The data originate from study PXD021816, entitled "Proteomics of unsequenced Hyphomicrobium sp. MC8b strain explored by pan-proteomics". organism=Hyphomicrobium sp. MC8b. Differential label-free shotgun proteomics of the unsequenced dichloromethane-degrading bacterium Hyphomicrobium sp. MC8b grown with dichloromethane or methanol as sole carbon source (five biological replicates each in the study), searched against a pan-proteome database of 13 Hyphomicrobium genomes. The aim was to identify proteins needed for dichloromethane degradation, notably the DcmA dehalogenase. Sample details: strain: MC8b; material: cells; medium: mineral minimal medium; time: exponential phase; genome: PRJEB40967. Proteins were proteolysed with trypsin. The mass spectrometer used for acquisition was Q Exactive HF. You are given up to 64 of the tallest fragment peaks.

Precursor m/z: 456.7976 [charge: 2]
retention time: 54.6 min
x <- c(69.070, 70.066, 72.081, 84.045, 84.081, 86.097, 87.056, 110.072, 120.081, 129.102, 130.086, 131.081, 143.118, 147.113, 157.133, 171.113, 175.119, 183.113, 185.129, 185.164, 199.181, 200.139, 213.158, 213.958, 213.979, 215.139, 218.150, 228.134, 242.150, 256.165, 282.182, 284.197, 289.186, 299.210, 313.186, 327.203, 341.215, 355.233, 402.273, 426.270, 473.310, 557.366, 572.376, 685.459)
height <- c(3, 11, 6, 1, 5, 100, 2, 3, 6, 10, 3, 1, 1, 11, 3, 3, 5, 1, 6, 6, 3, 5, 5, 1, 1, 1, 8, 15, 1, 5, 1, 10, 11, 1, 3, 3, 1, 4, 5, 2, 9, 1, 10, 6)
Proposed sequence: GGILVAIAAK
Certainty: confident
Next best: none close
Modifications: none
Formula: C42H77N11O11
Theoretical neutral mass: 911.5804 Da
Matched intensity: 84%
Cleavages seen: 7 of 9
From protein: Signal recognition particle receptor FtsY (ftsY, A0A1I7NSS8)
Protein positions: 323-332
What each peak is: 86.097 (imm. L/I) | 228.134 (b3) | 289.186 (y3) | 147.113 (y1) | 284.197 (int. GIL) | 572.376 (y6) | 129.102 (y1-H2O) | 473.310 (y5) | 218.150 (y2) | 685.459 (y7) | 185.164 (int. LV-CO) | 72.081 (imm. V) | 185.129 (int. AI) | 256.165 (int. AIA) | 84.081 (imm. K-NH3) | 200.139 (a3) | 402.273 (y4) | 213.158 (int. LV) | 355.233 (int. VAIA) | 130.086 (y1-NH3) | 171.113 (int. GI) | 327.203 (int. AIAA) | 157.133 (int. AI-CO) | 87.056 (a2) | 143.118 (int. GI-CO) | 341.215 (b4)